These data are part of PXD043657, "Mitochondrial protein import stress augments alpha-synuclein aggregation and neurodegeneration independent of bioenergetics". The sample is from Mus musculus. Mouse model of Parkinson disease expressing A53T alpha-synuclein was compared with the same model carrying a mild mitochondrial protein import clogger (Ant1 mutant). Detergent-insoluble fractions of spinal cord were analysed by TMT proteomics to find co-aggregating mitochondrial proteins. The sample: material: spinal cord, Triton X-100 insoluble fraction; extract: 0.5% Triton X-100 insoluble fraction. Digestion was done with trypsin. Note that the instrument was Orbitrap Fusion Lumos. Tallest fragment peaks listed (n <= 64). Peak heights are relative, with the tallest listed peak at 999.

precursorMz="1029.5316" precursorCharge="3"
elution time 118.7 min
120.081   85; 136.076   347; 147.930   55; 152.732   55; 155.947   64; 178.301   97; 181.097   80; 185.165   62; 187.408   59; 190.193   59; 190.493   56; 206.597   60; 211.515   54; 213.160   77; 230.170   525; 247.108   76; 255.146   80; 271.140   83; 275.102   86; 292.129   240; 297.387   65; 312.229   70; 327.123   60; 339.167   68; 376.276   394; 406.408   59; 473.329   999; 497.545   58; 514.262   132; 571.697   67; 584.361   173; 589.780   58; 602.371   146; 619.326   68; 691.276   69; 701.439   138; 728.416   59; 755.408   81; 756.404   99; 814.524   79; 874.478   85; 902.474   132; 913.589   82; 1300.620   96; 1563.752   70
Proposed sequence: ERLDQLFEM(ox)ADQYQYQVVLVEPK(tmt) [0.90]
PTMs: oxidation on M9 and a TMT 6/10/11-plex tag on K23
Calculated monoisotopic mass: 3085.5633 Da
Precursor error: +3.1 ppm
Share of listed intensity explained: 70%
Bonds covered: 10 of 22
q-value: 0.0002
Protein's organism: Mus musculus
Peak annotations:
473.329	y2
230.170	intact tag
376.276	y1
136.076	imm Y
292.129	internal QY
584.361	y3-H2O
602.371	y3
701.439	y4
902.474	b7
514.262	b4
1300.620	b11-CH4SO
120.081	imm F
874.478	a7
913.589	y6
755.408	b6
814.524	y5
213.160	internal VL
312.229	internal VVL
185.165	internal VL-CO
589.780	b9 2+